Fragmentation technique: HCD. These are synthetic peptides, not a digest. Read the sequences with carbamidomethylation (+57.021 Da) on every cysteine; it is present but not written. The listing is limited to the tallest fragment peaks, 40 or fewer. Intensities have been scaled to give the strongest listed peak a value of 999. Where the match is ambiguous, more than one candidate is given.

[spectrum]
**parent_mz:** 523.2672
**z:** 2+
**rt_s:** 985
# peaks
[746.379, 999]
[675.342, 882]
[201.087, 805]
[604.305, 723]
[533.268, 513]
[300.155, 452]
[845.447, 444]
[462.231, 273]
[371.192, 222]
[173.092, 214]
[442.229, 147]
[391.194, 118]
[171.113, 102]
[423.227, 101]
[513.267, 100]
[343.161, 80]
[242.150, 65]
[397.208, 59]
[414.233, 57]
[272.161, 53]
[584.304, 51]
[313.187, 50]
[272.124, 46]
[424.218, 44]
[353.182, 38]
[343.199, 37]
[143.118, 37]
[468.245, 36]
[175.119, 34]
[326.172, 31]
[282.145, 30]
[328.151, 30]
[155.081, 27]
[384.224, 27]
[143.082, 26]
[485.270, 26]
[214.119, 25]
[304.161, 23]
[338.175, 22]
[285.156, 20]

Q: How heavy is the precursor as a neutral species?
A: Evaluating 2 × (m/z − 1.00728) gives 1044.520 Da.

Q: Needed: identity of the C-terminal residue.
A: Arginine (R).

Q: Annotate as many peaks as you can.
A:
  143.082 AA internal
  143.118 VA-CO internal
  171.113 VA internal
  173.092 a(2)
  175.119 y(1)
  201.087 b(2)
  214.119 AAA internal
  242.150 VAA internal
  272.161 a(3)
  282.145 b(3)-H2O
  285.156 AAAA internal
  300.155 b(3)
  304.161 y(2)
  313.187 VAAA internal
  338.175 y(7)(2+)
  343.199 a(4)
  353.182 b(4)-H2O
  371.192 b(4)
  391.194 y(3)
  414.233 a(5)
  423.227 y(9)(2+)
  424.218 b(5)-H2O
  442.229 b(5)
  462.231 y(4)
  485.270 a(6)
  513.267 b(6)
  533.268 y(5)
  584.304 b(7)
  604.305 y(6)
  675.342 y(7)
  746.379 y(8)
  845.447 y(9)

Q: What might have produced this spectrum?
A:
  AEVAAAAASER (99%)

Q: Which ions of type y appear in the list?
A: y1, y2, y3, y4, y5, y6, y7, y8 and y9.

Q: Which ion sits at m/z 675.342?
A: The peak at m/z 675.342 comes from y(7), that is, the last 7 residues (AAAASER), charge 1+.

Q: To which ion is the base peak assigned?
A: What appears at m/z 746.379 is y(8), namely the last 8 residues (AAAAASER), charge 1+.